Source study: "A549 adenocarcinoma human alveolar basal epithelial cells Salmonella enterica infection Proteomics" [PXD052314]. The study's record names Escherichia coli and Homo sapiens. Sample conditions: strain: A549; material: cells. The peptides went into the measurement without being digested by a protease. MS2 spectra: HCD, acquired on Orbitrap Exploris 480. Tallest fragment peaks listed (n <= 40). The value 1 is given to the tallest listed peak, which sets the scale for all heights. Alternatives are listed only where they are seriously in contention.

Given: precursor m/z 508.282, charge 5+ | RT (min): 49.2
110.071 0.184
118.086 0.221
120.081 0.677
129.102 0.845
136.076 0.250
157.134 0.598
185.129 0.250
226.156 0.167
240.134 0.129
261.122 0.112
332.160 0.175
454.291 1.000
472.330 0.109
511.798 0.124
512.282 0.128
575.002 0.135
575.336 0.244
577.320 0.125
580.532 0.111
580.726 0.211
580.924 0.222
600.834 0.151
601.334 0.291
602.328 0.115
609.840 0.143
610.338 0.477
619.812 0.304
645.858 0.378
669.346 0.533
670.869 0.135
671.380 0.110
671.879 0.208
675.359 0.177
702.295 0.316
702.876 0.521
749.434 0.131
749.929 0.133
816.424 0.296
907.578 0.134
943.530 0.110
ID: PYAPSGEIPKFSLQDPPNKKPKV
Conf.: fairly confident
Mods: none; Matched intensity: 30%; Bond coverage: 7 of 22; Protein: UDP-glucose 6-dehydrogenase (UGDH, O60701); Species: Homo sapiens
Marked peaks: y1+ at 118.086, Imm-F at 120.081, Imm-Y at 136.076, b2+ at 261.122, b3+ at 332.160, y8++ at 454.291, y9++ at 511.798, y15+++ at 575.002, y15+++ isotope at 575.336, y13++ at 749.434, y8+ at 907.578